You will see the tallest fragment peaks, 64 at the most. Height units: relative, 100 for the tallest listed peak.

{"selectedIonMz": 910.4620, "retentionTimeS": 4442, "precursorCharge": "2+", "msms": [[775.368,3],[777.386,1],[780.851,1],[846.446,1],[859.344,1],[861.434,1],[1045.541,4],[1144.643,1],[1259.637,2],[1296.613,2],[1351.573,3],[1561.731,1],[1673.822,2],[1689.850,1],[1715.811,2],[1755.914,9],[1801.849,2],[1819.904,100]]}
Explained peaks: [(1045.541, "y10+"), (1144.643, "y11+"), (775.368, "b7+"), (1259.637, "b12+"), (780.851, "b15++"), (1673.822, "b16+")]
Proposed peptide: M(ox)KGEVDVSLANVEGDLK
Certainty: 0.90
Modified residues: oxidation on M1; Molecular formula: C76H130N20O29S; Precursor error: +3.4 ppm; Explained intensity: 10%; Bonds covered: 5 of 16; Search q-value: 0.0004; Protein: Neuroblast differentiation-associated protein AHNAK (AHNAK, Q09666); Residues: 3233-3249; Organism: Homo sapiens; Measured neutral mass: 1818.909 Da

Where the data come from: In terms of species, the sample is from Homo sapiens. Digestion protease: trypsin. The measurements were made on timsTOF Pro 2.